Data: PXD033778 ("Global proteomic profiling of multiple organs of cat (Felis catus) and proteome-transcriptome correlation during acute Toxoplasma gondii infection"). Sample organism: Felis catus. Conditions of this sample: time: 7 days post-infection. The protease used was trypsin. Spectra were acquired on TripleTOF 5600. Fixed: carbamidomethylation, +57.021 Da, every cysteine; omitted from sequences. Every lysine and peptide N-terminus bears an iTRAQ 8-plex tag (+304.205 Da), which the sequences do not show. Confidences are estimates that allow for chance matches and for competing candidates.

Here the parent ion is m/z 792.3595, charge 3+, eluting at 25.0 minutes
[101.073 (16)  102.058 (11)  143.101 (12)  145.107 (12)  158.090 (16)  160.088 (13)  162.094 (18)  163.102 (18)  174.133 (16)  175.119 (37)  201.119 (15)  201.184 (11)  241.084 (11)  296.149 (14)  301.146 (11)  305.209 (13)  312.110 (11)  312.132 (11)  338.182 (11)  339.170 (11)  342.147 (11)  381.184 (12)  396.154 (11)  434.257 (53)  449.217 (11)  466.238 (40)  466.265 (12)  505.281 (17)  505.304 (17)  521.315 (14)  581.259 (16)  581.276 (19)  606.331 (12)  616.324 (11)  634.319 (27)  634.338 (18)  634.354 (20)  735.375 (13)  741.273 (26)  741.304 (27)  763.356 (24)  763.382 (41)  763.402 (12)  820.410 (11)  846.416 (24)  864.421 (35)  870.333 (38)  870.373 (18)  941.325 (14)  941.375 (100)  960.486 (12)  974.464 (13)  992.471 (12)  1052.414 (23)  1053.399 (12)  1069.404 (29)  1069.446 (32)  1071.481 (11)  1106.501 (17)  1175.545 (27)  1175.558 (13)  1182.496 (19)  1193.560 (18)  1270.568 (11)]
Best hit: EAEETQNSLQAECDQYR
Estimated confidence: 99%
Chemical formula: C89[13C]7H151N28[15N]O39S
Calculated monoisotopic mass: 2374.0650 Da
Bonds covered: 14 of 16
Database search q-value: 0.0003
Peaks accounted for: 175.119 = y(1), 338.182 = y(2), 466.238 = y(3), 581.276 = y(4), 741.304 = y(5), 870.333 = y(6), 941.375 = y(7), 1069.446 = y(8), 434.257 = b(1), 634.338 = b(3), 763.382 = b(4), 864.421 = b(5), 992.471 = b(6), 1193.560 = b(8), 158.090 = y(1)-NH3, 449.217 = y(3)-NH3, 1052.414 = y(8)-NH3, 616.324 = b(3)-H2O, 846.416 = b(5)-H2O, 974.464 = b(6)-H2O, 1175.545 = b(8)-H2O, 606.331 = a(3)